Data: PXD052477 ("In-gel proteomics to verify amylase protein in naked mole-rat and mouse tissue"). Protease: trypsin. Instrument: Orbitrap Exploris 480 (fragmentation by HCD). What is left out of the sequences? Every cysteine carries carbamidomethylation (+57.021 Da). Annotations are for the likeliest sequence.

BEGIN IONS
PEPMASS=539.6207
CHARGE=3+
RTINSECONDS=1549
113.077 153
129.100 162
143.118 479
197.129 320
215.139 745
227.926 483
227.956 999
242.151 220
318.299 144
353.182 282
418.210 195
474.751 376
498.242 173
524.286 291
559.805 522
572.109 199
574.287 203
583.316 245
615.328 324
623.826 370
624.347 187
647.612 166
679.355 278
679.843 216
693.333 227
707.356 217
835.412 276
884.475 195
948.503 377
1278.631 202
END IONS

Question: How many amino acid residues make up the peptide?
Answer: 13 residues long.

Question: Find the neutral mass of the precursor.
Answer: 1615.840 Da, calculated as (m/z − 1.00728) × 3.

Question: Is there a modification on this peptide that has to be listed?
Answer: Yes: oxidation on M9.

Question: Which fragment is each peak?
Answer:
- 215.139: a2
- 242.151: internal LQ
- 353.182: b3-H2O
- 418.210: y6²⁺
- 474.751: y7²⁺
- 524.286: y8²⁺
- 559.805: y9²⁺
- 679.355: y11-NH3²⁺
- 707.356: y5
- 835.412: y6
- 948.503: y7

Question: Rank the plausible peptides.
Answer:
1. ELQQAVLQM(+15.99)EQRK - 99%

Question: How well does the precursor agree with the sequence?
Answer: m/z (calc) = 539.6190; error = +3.1 ppm.